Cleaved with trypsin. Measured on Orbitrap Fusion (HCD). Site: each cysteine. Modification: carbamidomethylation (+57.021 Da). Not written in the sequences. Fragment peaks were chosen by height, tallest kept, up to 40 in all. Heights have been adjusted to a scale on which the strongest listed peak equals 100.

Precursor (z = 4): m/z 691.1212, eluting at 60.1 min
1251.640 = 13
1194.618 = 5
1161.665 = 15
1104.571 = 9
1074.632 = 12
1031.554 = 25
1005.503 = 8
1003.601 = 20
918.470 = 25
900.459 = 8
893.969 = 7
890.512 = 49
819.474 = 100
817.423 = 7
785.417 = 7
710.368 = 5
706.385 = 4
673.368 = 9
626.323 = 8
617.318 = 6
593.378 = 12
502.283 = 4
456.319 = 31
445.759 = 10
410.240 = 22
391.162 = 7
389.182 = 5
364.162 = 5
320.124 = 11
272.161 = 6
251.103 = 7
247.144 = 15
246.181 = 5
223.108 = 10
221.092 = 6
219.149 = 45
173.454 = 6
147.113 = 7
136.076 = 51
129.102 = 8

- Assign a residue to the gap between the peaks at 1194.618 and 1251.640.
  The gap amounts to 57.022; the matching residue is glycine (G) at residue mass 57.021.

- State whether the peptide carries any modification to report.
  No, nothing to report.

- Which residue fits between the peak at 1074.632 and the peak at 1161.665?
  The gap equals 87.033 and corresponds to serine (S), which has a residue mass of 87.032.

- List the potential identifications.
  VFTTRPDTIYGVSYSALAPEHPIVK
Assignment confidence: firm, 99%

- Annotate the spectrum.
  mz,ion
129.102,y1-H2O
136.076,immonium Y
147.113,y1
219.149,a2
221.092,internal-YG
223.108,internal-SY-CO
246.181,y2
247.144,b2
251.103,internal-SY
272.161,internal-SAL
364.162,internal-PEH
410.240,y7++
445.759,y8++
456.319,y4
593.378,y5
617.318,b11-H2O++
626.323,b11++
673.368,internal-PEHPIV
706.385,y13++
710.368,b13-H2O++
817.423,b7
819.474,y7
890.512,y8
900.459,b8-H2O
918.470,b8
1003.601,y9
1031.554,b9
1074.632,y10
1161.665,y11
1194.618,b10
1251.640,b11

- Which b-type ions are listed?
  b2, b7, b8, b9, b10 and b11.

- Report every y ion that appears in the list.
  y1, y2, y4, y5, y7, y8, y9, y10, y11 and y13.

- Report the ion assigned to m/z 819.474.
  The peak at m/z 819.474 belongs to y7, i.e. the last 7 residues (PEHPIVK), charge 1+.

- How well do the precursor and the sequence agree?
  +2.5 ppm, based on a calculated m/z of 691.1194.